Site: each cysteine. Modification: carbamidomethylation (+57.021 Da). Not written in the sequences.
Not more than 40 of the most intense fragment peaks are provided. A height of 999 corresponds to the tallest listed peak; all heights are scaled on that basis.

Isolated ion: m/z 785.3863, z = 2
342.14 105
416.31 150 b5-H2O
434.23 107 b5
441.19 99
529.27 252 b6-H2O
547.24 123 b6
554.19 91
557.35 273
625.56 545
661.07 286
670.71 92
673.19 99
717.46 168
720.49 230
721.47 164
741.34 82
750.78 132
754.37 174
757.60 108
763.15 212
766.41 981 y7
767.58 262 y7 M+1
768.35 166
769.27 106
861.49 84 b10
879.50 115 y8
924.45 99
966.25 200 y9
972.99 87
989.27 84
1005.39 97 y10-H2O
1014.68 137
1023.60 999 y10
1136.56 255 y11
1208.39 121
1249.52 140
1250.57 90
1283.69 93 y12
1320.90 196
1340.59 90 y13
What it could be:
  GATGFLGSIGQDDFGK (99%)
Mods: none
Chemical formula: C69H104N18O24
Error: +7.0 ppm
Matched intensity: 48%
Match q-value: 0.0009
Precursor neutral mass: 1568.758 Da
Residues whose order the peaks leave open: G1-T3, Q11-K16

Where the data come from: The digest was prepared with trypsin. Fragmented by CID. Fragment m/z values are accurate only to about 0.5.